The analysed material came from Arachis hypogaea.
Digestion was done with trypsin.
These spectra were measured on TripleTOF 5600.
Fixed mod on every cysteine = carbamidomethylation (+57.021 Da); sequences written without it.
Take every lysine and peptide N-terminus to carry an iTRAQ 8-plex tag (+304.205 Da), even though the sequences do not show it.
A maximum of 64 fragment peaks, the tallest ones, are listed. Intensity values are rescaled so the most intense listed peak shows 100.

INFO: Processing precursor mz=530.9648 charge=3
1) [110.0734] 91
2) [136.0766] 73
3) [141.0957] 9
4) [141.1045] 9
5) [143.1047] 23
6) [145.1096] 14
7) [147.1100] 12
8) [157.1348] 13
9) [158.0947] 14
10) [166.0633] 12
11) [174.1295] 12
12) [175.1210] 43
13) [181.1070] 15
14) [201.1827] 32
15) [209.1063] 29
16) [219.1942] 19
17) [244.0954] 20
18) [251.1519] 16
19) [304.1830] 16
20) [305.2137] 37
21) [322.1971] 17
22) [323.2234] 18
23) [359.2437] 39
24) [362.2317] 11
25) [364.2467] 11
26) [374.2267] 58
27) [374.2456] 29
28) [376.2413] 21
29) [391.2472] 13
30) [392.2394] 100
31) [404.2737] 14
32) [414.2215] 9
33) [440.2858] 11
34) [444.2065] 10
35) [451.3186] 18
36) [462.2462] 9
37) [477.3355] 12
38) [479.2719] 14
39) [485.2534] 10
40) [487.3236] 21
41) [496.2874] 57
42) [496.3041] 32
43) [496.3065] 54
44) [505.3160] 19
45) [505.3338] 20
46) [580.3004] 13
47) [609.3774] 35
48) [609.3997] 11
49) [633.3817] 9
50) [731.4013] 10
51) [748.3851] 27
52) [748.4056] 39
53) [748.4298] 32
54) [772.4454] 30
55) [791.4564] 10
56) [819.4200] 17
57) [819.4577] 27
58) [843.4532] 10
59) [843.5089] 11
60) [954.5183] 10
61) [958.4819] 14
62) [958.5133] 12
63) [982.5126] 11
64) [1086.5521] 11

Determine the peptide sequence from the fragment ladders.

The precursor ion (m/z 530.9648, charge 3+) has a neutral mass of 1589.873 Da.

y series from the C-terminal end, starting value H2O + H+ (19.018):
y1 175.1210: +156.1032 = R
y3 359.2437: +184.1227 = a gap that could be A + L/I
y4 496.3041: +137.0604 = H
y5 609.3774: +113.0733 = L/I
y6 772.4454: +163.0680 = Y
y 958.5133: +186.0679 = a gap that could be W, or A + D, or E + G
y 1086.5521: +128.0388 = Q
Step from the final y ion to the whole peptide (MH+): 504.33 = a gap that could be L/I + S, or T + V, after taking off the terminal +304.21

b ladder, starting at 1.007 for a proton, read from the N-terminus:
b1 392.2394: +391.2321 = S with the terminal +304.21
b2 505.3338: +113.0944 = L/I
b3 633.3817: +128.0479 = Q
b4 748.4056: +115.0239 = D
b5 819.4577: +71.0521 = A
b6 982.5126: +163.0549 = Y

From these steps alone: SLQDAYLH<gap 184.1227>R. Mass does not tell L from I, so L stands for either.

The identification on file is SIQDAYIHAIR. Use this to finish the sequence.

Gap 184.1227 -> AI (184.121)
Calculated mass 1589.883 Da; observed 1589.873 Da.

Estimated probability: 99%
Peaks accounted for:
- 110.0734: imm. H
- 136.0766: imm. Y
- 158.0947: y1-NH3
- 175.1210: y1
- 251.1519: internal IH
- 305.2137: whole tag
- 359.2437: y3
- 364.2467: a1
- 392.2394: b1
- 477.3355: a2
- 479.2719: y4-NH3
- 485.2534: internal AYIH
- 487.3236: b2-H2O
- 496.3041: y4
- 505.3338: b2
- 609.3774: y5
- 633.3817: b3
- 731.4013: b4-NH3
- 748.4056: b4
- 772.4454: y6
- 791.4564: a5
- 819.4577: b5
- 954.5183: a6
- 958.5133: y8
- 982.5126: b6
- 1086.5521: y9